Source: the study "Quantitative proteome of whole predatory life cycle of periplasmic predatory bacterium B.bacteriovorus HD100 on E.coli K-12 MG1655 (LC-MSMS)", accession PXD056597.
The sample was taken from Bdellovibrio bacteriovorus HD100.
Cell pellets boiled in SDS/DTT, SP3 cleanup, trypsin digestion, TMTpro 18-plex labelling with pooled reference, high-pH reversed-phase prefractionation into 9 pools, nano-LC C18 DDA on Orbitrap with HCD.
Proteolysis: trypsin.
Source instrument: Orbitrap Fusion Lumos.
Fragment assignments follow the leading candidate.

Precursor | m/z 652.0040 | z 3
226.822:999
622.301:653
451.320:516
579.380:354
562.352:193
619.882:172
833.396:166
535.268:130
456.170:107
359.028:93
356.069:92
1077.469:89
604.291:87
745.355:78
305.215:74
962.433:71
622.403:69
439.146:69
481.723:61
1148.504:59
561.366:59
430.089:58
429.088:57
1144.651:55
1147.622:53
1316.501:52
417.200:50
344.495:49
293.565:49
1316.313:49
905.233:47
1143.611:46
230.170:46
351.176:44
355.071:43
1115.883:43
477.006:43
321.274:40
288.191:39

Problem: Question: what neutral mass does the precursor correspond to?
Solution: 1952.990 Da = 3 × (m/z − 1.00728).

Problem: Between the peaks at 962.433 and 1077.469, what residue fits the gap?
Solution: The observed gap, 115.036, agrees with the residue mass of aspartate (D), 115.027.

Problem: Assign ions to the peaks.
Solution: 451.320 -> y1; 579.380 -> y2; 535.268 -> b2; 622.301 -> b3; 833.396 -> b5; 962.433 -> b6; 1077.469 -> b7; 1148.504 -> b8; 561.366 -> y2-H2O; 562.352 -> y2-NH3; 604.291 -> b3-H2O; 456.170 -> int. PNED; 305.215 -> cleaved tag

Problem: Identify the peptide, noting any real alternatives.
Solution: [+304.2071]-DDSPNEDANLQK[+304.2071] (prob. 99%)